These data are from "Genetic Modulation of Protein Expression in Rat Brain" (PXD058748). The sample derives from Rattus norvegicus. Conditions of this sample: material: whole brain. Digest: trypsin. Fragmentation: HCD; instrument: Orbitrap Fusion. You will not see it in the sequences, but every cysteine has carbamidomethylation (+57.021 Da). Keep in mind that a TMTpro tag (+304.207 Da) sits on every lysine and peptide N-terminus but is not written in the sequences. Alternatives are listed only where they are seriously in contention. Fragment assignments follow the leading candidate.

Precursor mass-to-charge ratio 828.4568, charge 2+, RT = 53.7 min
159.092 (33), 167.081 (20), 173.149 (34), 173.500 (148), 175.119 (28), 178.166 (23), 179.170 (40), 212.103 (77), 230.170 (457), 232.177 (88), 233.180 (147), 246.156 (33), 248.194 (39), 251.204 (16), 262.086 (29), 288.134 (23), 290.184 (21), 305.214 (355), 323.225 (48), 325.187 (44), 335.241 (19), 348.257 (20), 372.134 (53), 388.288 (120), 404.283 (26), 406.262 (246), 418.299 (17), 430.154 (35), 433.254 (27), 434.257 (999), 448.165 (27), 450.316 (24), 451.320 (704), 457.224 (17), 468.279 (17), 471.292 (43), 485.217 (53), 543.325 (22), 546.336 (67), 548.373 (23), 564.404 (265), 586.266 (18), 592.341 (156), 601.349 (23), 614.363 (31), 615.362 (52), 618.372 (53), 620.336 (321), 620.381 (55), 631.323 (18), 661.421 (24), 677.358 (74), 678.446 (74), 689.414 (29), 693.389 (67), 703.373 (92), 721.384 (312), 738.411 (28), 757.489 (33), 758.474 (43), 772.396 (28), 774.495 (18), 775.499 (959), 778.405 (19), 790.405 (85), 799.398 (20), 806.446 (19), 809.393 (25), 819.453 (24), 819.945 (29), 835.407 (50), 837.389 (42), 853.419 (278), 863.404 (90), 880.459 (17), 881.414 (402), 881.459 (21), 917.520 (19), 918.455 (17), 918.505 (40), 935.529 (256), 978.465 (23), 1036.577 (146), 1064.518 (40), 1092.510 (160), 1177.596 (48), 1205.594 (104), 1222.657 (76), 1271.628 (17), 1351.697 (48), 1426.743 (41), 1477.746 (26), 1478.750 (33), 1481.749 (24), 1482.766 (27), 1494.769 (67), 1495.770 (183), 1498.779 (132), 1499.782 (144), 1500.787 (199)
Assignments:
ion	m/z
y1 +K	451.32
y2 +L	564.40
y3 +N	678.45
y4 +P	775.50
y5 +C	935.53
y6 +T	1036.58
y7 +W	1222.66
b1 +E	434.26
b2 +W	620.34
b3 +T	721.38
b4 +C	881.41
b5 +P	978.47
b6 +N	1092.51
b7 +L	1205.59
y3-NH3	661.42
y4-H2O	757.49
y4-NH3	758.47
y5-NH3	918.51
b3-H2O	703.37
b4-H2O	863.40
a1	406.26
a2	592.34
a3	693.39
a4	853.42
a6	1064.52
a7	1177.60
p-H2O 2+	819.45
p-NH3 2+	819.95
internal PN	212.10
internal TC	262.09
internal WT	288.13
internal PNL	325.19
internal CPN	372.13
internal WTC-H2O	430.15
internal WTC	448.17
internal CPNL	485.22
immonium W	159.09
cleaved tag	305.21
Call: EWTCPNLK, near certain, 99%
Theoretical neutral mass: 1654.8998 Da